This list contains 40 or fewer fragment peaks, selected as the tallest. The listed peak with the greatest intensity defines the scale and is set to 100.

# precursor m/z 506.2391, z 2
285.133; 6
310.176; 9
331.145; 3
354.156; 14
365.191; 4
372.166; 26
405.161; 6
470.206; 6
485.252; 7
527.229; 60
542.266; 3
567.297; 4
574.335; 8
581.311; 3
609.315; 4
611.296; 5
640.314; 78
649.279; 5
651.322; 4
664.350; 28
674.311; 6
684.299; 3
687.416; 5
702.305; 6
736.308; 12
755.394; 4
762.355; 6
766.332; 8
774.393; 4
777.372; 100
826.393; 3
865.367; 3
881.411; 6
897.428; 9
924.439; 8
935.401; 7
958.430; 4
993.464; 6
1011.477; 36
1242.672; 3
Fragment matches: 310.176 (y2); 470.206 (y3); 527.229 (y4); 640.314 (y5); 777.372 (y6); 924.439 (y7); 372.166 (b3); 485.252 (b4); 542.266 (b5); 702.305 (b6); 865.367 (b7); 354.156 (b3-H2O); 684.299 (b6-H2O); 674.311 (a6); 1011.477 (parent); 285.133 (FH internal); 331.145 (IGC[+57.0215] internal)
Likeliest peptide: SFHIGC[+57.0215]YK [0.99]
Calculated mass: 1010.4644 Da
Precursor mass error: -0.7 ppm
Bonds covered: 7 of 7
Protein match: Thyroid receptor-interacting protein 6 (TRIP6, Q15654)
Precursor neutral mass: 1010.464 Da
Order not shown by the fragments: none

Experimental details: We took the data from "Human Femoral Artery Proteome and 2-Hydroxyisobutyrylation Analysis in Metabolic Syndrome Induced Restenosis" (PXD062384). Organism: Homo sapiens. The enzyme used for digestion was trypsin. Source instrument: timsTOF Pro. The peak lists were processed by MaxQuant, which moves fragments of known charge to their 1+ m/z.